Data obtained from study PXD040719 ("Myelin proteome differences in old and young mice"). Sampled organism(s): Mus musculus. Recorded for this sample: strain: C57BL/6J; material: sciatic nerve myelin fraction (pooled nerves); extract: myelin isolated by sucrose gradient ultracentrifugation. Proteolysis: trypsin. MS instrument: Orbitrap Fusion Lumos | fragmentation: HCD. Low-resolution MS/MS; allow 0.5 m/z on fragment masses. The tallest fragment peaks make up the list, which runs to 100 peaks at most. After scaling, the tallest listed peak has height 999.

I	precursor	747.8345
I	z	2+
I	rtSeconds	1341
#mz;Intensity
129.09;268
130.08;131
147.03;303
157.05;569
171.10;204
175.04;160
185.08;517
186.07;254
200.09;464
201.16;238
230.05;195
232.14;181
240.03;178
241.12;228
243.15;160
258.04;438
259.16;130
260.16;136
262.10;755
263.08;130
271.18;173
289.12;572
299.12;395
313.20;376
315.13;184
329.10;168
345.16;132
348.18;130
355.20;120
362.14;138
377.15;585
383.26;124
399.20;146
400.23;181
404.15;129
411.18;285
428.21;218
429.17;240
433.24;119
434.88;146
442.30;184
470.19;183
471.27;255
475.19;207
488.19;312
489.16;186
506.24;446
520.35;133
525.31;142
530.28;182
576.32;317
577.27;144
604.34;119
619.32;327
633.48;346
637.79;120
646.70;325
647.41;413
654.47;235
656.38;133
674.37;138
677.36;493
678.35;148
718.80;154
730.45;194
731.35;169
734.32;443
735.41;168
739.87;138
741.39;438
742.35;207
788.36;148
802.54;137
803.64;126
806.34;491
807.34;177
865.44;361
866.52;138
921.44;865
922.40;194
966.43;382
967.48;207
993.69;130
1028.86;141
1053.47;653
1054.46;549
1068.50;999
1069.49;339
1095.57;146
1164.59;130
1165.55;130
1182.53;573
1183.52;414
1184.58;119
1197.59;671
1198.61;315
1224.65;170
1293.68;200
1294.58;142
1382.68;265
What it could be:
* LAQESTMDIEN[Deamidated]DK	95%
Chemical formula: C60H99N15O27S; Explained intensity: 31%; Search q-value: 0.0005
Fragment ions: y1-H2O+ (129.09) | y1+ (147.03) | a2+ (157.05) | b2+ (185.08) | y2+ (262.10) | b3+ (313.20) | y3+ (377.15) | y7++ (433.24) | b4+ (442.30) | y4+ (506.24) | y5+ (619.32) | y6+ (734.32) | y6+ isotope (735.41) | y7+ (865.44) | y7+ isotope (866.52) | y8+ (966.43) | y8+ isotope (967.48) | y9+ (1053.47) | y9+ isotope (1054.46) | y10+ (1182.53) | y10+ isotope (1183.52)